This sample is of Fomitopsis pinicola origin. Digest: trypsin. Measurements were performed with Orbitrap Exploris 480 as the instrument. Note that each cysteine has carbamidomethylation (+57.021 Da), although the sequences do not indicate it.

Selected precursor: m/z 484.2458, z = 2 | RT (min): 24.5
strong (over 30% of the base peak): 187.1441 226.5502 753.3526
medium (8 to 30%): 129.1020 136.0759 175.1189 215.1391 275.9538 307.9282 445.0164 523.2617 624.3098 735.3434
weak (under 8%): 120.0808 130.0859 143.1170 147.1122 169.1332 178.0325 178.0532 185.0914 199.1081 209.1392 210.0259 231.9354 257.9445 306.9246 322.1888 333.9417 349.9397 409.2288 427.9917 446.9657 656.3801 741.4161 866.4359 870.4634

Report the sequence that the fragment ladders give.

The precursor's neutral mass is 966.477 Da, given m/z 484.2458 and charge 2+.

The y series goes from the C-terminus, and its starting value is water plus a proton (19.018):
y1 175.1189: +156.1011 = R
y2 322.1888: +147.0699 = F
y4 523.2617: +201.0729 = a gap (could be N + S, in either order)
y5 624.3098: +101.0481 = T
y6 753.3526: +129.0428 = E
y7 866.4359: +113.0833 = L/I
Intact peptide (MH+) less the final y ion: 101.05 = T

These singly charged ions give only part of the sequence: TLET[gap 201.0729]FR. L stands for leucine or isoleucine, which have the same mass.

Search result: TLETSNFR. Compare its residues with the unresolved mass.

- SN: calculated 201.075, observed 201.0729
Its calculated mass is 966.477 Da, and the precursor gives 966.477.

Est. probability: 99%
Matched peaks:
* 120.0808 = F immonium
* 175.1189 = y1
* 187.1441 = a2
* 215.1391 = b2
* 322.1888 = y2
* 523.2617 = y4
* 624.3098 = y5
* 735.3434 = y6-18
* 753.3526 = y6
* 866.4359 = y7